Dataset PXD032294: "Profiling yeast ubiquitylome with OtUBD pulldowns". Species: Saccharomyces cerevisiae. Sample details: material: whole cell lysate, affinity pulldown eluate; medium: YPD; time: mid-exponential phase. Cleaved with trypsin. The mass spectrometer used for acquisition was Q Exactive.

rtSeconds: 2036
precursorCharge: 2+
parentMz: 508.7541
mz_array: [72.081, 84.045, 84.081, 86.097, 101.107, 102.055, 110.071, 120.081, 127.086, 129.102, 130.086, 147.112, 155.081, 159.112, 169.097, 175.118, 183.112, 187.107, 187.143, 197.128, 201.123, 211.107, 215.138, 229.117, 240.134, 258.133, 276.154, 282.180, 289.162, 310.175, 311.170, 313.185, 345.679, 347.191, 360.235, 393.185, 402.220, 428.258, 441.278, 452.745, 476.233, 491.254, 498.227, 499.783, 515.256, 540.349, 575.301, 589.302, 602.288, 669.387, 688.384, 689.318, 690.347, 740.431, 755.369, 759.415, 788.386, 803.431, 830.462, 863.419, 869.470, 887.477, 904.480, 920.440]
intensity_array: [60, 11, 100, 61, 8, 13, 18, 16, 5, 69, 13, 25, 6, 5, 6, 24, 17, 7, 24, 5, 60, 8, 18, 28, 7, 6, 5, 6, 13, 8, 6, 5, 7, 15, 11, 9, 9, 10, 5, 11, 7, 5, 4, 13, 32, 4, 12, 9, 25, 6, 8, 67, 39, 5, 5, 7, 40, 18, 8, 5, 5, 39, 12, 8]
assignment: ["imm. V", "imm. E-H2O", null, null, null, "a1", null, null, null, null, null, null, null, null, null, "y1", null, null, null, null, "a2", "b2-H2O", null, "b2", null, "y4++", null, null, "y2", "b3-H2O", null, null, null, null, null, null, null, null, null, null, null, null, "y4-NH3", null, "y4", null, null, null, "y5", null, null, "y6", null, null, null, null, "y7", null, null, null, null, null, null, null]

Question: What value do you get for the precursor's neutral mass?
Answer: Evaluating 2 × (m/z − 1.00728) gives 1015.494 Da.

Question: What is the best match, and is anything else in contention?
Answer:
1. EVVSSPENR: secure, 99%